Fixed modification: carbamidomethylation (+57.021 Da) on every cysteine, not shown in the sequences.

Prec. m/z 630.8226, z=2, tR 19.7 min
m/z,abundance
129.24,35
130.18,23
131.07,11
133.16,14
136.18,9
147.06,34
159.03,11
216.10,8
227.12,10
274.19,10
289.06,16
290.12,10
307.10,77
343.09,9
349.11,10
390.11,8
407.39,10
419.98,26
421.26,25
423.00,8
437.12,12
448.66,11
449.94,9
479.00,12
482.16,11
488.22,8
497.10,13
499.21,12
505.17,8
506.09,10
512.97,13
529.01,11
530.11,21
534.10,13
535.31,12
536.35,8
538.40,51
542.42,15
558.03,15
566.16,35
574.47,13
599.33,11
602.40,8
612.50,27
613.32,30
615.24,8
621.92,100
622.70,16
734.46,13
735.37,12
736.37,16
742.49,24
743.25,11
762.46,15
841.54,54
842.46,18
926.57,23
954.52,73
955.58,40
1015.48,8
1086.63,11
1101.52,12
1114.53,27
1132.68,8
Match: ERNVGGEVLCK (0.99)
Modifications: only the fixed ones
Formula: C51H89N17O18S
Theoretical neutral mass: 1259.6292 Da
Error: +1.1 ppm
Cleavages seen: 8 of 10
Taxon: Methylorubrum extorquens
Order taken from the database: N3-V4
What each peak is: y1-H2O+ at 129.24, y1+ at 147.06, y2-H2O+ at 289.06, y2+ at 307.10, b4-NH3+ at 482.16, y9++ at 488.22, b4+ at 499.21, b5-H2O+ at 538.40, y10++ at 566.16, b6+ at 613.32, precursor-H2O++ at 621.92, b7+ at 742.49, y7+ at 762.46, b8+ at 841.54, b8+ iso1 at 842.46, b9+ at 954.52, b9+ iso1 at 955.58, b10+ at 1114.53

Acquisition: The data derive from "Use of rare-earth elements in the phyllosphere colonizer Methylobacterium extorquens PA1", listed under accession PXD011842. Sample source (organism): Methylorubrum extorquens PA1. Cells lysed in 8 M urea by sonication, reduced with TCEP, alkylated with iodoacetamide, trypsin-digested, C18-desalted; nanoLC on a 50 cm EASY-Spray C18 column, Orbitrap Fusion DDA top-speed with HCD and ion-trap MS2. Experimental condition: strain: PA1; material: bacterial cells; setting: in planta (Arabidopsis thaliana phyllosphere). Proteolysis was carried out with trypsin. The spectra come from Orbitrap Fusion, and fragmentation was by HCD. Fragment tolerance: 0.5 m/z.